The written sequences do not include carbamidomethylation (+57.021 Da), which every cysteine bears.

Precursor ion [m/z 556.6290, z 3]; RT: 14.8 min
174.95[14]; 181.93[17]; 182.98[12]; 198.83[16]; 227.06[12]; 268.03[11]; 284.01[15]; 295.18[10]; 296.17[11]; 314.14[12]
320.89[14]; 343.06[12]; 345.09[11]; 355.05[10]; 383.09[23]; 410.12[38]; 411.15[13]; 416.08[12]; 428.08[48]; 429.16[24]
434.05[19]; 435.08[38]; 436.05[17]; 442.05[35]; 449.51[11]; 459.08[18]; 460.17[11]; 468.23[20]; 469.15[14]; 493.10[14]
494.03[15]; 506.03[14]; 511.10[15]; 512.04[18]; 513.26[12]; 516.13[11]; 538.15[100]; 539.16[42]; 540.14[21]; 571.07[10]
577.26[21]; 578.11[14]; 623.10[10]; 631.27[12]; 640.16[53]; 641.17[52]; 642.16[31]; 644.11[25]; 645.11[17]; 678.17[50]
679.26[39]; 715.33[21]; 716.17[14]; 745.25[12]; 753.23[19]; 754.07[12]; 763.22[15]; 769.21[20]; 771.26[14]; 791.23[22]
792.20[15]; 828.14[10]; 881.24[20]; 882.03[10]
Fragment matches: 227.06 = y2; 284.01 = y3; 442.05 = y5; 769.21 = y8; 678.17 = y13²⁺; 771.26 = b7; 181.93 = b2-H2O; 383.09 = b4-NH3; 511.10 = b5-H2O; 640.16 = b6-H2O; 753.23 = b7-H2O; 754.07 = b7-H2O M+1
Putative peptide: QALSEEIKKAQGTGHA
ID confidence: almost certain
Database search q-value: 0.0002; Protein match: Guanylate kinase (Guk1, Q64520); Position in protein: 183-198; Protein's organism: Mus musculus; Residues the ladder does not order: Q1-L3, S4-I7, K9-Q11, G12-T13, H15-A16

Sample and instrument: The sample was sourced from Mus musculus. Proteolytic enzyme: trypsin. Instrument: LTQ Orbitrap Velos. Expect fragment mass errors of up to 0.5 m/z.